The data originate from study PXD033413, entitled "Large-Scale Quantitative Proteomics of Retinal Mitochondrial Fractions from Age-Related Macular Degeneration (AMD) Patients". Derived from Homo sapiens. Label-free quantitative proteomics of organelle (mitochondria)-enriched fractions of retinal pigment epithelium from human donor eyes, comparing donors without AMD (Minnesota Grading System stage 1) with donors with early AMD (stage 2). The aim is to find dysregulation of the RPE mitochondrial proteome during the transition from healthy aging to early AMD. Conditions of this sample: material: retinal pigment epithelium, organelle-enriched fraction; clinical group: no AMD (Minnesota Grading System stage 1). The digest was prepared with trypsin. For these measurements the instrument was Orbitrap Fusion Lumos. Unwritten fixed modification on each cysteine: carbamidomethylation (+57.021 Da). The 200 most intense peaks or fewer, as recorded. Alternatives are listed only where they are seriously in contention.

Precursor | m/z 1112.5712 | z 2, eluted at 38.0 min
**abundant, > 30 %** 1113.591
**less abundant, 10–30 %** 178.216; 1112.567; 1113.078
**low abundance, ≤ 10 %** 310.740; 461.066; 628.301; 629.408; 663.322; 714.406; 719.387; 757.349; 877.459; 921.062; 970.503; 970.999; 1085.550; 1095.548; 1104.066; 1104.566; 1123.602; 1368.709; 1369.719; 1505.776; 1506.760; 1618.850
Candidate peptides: {"GQVPSHLHGSTPIHLGATAGMR": "90%"}
Mods: none
Formula: C95H154N32O28S
Precursor error: -2.4 ppm
Share of listed intensity explained: 17%
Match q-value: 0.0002
Taxon: Homo sapiens
Measured neutral mass: 2223.128 Da
Residues whose order the peaks leave open: G1-V3, P4-L7, G9-T11, P12-L15, A17-R22
Fragment assignments: 663.32 is y(7), 719.39 is b(7), 970.50 is y(19)(2+), 971.00 is y(19)(2+) 13C, 1104.07 is precursor-NH3(2+), 1104.57 is precursor-NH3(2+) 13C, 1123.60 is y(11), 1368.71 is y(14), 1369.72 is y(14) 13C, 1505.78 is y(15), 1618.85 is b(16)